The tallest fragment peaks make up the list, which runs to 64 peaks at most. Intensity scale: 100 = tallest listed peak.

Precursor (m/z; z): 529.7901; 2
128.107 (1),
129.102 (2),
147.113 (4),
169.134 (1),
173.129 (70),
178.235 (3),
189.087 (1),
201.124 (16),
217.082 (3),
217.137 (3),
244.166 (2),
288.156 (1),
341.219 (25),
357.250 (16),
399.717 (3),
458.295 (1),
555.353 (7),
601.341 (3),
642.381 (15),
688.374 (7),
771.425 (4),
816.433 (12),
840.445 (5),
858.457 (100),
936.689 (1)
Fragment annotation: y1-H2O 129.10 | y1 147.11 | a2 173.13 | internal-SE-CO 189.09 | b2 201.12 | internal-SE 217.08 | b3 288.16 | y3 357.25 | y4 458.30 | y5 555.35 | y6 642.38 | y7 771.43 | y8-H2O 840.45 | y8 858.46
Ranking:
  TVSESPTPLK: near certain
Molecular formula: C46H79N11O17; Precursor error: +0.1 ppm; Bond coverage: 7 of 9; Measured neutral mass: 1057.566 Da

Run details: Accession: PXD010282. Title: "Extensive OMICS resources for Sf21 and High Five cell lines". The study's record names Spodoptera frugiperda and Trichoplusia ni. Experimental condition: strain: High Five; material: cells; extract: tryptic peptides, high pH reversed-phase prefractionated; method: MaxQuant Andromeda peak list, HCD FTMS. Proteolysis: trypsin. Where isotope peaks gave a fragment's charge, it was converted to its singly charged m/z.